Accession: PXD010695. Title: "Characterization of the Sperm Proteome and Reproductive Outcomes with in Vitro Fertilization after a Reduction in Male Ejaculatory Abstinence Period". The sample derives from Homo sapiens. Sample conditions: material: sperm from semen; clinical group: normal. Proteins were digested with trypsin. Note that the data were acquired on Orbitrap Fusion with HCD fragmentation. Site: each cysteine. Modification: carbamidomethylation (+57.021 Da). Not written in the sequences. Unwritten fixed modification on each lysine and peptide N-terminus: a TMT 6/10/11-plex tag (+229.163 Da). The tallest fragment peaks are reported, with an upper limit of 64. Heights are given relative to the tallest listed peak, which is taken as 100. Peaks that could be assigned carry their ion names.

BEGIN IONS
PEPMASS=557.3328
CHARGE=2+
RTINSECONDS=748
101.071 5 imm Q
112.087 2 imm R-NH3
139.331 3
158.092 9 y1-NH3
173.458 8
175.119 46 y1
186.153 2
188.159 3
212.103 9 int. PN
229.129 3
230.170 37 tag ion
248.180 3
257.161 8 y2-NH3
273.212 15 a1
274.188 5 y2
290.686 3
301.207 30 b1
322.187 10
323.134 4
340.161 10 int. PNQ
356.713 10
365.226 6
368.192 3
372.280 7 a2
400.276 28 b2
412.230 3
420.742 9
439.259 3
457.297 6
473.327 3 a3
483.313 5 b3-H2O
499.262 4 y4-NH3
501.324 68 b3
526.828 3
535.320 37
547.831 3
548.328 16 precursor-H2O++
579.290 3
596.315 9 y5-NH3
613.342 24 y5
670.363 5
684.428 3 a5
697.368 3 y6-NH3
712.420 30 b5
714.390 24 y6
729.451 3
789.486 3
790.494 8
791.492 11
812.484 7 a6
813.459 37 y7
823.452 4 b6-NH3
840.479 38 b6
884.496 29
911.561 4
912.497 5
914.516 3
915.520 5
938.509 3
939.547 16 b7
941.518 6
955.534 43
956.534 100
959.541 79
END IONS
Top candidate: AVTPNQVR
Est. probability: 99%
Chemical formula: C45[13C]4H85N14[15N]O14
Monoisotopic mass: 1112.6505 Da
Mass error: +0.5 ppm
Share of listed intensity explained: 54%
Bonds covered: 6 of 7
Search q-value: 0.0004
Organism: Homo sapiens
Measured neutral mass: 1112.651 Da